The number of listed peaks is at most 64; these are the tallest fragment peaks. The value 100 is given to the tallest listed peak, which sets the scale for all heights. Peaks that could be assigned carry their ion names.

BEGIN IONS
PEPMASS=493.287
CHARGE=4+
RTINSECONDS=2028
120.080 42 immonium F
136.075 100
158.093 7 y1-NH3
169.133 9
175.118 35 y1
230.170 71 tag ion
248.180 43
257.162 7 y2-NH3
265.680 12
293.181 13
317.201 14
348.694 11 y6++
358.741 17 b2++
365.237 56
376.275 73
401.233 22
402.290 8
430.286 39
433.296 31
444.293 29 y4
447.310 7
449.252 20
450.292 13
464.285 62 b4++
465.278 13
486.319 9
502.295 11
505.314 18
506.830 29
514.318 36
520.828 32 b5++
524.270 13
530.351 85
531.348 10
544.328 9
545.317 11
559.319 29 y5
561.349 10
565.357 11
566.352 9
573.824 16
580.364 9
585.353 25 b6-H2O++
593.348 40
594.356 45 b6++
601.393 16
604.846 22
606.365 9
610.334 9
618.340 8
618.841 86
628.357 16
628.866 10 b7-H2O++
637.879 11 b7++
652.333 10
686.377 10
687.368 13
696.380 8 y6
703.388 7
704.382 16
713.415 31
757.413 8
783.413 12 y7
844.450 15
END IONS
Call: (tmt)-K(tmt)EPNLFSHDAVVR (0.99)
Modified residues: a TMT 6/10/11-plex tag on the N-terminus and a TMT 6/10/11-plex tag on K1 | Matched intensity: 30% | Backbone bonds with an ion: 8 of 12

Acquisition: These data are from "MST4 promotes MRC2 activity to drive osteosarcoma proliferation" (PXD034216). This sample is of Homo sapiens origin. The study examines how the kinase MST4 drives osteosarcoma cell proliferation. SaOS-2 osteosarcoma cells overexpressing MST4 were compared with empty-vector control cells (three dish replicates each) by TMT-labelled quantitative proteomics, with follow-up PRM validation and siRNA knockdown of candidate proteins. Sample details: strain: SaOS-2; material: osteosarcoma cells; tmt mix: MST4 overexpression and empty vector control, three replicates each. Enzyme: trypsin. The fragmentation method was HCD, and the measurements were made on Orbitrap Fusion.